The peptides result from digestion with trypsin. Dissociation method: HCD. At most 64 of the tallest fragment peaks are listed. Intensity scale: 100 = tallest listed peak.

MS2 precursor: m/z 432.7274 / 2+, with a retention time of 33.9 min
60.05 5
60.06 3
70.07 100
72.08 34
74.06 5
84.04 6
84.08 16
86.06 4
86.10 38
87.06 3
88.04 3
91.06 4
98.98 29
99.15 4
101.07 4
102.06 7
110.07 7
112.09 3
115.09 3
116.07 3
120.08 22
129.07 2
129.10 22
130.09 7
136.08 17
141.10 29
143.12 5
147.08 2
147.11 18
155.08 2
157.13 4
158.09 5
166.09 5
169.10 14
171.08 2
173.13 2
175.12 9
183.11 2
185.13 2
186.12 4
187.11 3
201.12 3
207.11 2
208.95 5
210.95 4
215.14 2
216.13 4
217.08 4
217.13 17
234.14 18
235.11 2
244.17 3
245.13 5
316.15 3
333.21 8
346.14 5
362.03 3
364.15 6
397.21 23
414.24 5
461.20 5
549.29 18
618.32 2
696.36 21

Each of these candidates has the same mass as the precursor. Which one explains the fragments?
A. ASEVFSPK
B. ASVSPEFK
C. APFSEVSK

The answer is C.

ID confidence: 99%
Ion assignments:
60.05	immonium S
70.07	immonium P
72.08	immonium V
84.04	immonium E-H2O
84.08	immonium K-NH3
102.06	immonium E
120.08	immonium F
129.10	y1-H2O
130.09	y1-NH3
141.10	a2
147.11	y1
169.10	b2
187.11	internal VS
207.11	internal FS-CO
216.13	y2-H2O
217.08	internal SE
217.13	internal PF-CO
234.14	y2
235.11	internal FS
245.13	internal PF
316.15	internal SEV
333.21	y3
346.14	internal FSE-H2O
364.15	internal FSE
397.21	y7++
461.20	internal PFSE
549.29	y5
696.36	y6